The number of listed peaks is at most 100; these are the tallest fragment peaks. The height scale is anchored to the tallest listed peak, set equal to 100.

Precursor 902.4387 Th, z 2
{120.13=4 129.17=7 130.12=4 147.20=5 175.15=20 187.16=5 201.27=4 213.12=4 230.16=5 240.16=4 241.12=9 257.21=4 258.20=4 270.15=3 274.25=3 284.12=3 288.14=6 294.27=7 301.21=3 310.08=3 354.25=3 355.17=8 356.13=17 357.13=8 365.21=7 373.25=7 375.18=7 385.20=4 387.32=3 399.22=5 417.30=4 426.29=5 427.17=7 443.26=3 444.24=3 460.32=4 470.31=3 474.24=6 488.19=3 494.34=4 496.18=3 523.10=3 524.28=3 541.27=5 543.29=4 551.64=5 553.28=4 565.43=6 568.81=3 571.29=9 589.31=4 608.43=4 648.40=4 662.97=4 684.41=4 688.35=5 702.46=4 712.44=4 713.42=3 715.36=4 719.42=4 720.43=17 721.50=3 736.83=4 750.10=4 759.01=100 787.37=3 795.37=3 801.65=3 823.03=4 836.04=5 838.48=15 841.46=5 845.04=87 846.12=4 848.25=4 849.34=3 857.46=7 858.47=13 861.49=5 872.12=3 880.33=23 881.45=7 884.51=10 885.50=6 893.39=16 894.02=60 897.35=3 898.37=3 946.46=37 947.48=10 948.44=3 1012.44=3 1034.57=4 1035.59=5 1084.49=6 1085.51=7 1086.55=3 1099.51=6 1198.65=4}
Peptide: N(+0.98)GDSLTLRPEGTAGC(+57.02)VR
Confidence in the match: 99%
Modifications: deamidation on N1 and carbamidomethylation on C15
Elemental formula: C72H122N24O28S
Mass error: +2.6 ppm
Share of listed intensity explained: 45%
Bonds covered: 9 of 16
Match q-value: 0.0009
Identified fragments: 175.15: y1, 274.25: y2, 720.43: y7, 946.46: y9, 759.01: y14(2+), 845.04: y16(2+), 288.14: b3, 375.18: b4, 488.19: b5, 589.31: b6, 858.47: b8, 257.21: y2-17, 1085.51: y10-17, 1198.65: y11-17, 270.15: b3-18, 470.31: b5-18, 571.29: b6-18, 684.41: b7-18, 841.46: b8-17, 460.32: a5, 893.39: parent-18(2+), 721.50: y7 iso1, 947.48: y9 iso1, 1086.55: y10-17 iso1

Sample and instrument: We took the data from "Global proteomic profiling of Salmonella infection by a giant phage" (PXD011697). Organism: Salmonella phage SPN3US. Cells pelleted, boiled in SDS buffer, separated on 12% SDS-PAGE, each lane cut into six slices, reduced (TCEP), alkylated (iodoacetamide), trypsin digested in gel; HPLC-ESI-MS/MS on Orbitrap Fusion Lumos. Sample conditions: material: cells; medium: M9CA medium with glucose. Protease: trypsin. Spectra from Orbitrap Fusion Lumos. MS2 resolution: low (0.5 m/z tolerance).